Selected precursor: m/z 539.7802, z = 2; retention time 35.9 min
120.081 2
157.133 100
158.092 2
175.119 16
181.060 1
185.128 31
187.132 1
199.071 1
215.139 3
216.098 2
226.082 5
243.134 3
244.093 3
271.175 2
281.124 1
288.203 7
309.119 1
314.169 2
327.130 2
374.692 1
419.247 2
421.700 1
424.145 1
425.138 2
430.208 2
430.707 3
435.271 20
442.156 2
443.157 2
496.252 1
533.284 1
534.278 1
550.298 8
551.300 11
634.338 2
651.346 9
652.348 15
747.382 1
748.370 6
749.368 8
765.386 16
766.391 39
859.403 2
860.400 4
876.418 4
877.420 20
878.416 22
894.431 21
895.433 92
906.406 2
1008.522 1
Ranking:
1. AIENTDFLR	secure, 99%
Calculated monoisotopic mass: 1077.5455 Da
Precursor error: +0.3 ppm
Bonds covered: 7 of 8
Protein: Calpain-13 (CAPN13, Q6MZZ7)
Neutral mass: 1077.546 Da
Identified fragments:
120.081 2 imm. F
157.133 100 a2
158.092 2 y1-NH3
175.119 16 y1
181.060 1 unknown
185.128 31 b2
187.132 1 unknown
199.071 1 unknown
215.139 3 int IE-CO
216.098 2 int NT
226.082 5 int EN-H2O
243.134 3 int IE
244.093 3 int EN
271.175 2 y2-NH3
281.124 1 unknown
288.203 7 y2
309.119 1 unknown
314.169 2 b3
327.130 2 unknown
374.692 1 unknown
419.247 2 unknown
421.700 1 unknown
424.145 1 unknown
425.138 2 unknown
430.208 2 unknown
430.707 3 unknown
435.271 20 y3
442.156 2 unknown
443.157 2 unknown
496.252 1 unknown
533.284 1 unknown
534.278 1 unknown
550.298 8 y4
551.300 11 unknown
634.338 2 unknown
651.346 9 y5
652.348 15 unknown
747.382 1 y6-H2O
748.370 6 unknown
749.368 8 unknown
765.386 16 y6
766.391 39 unknown
859.403 2 unknown
860.400 4 unknown
876.418 4 y7-H2O
877.420 20 unknown
878.416 22 unknown
894.431 21 y7
895.433 92 unknown
906.406 2 unknown
1008.522 1 unknown

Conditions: The analysed material came from Homo sapiens. The digest was prepared with trypsin. The experiment used HCD for fragmentation.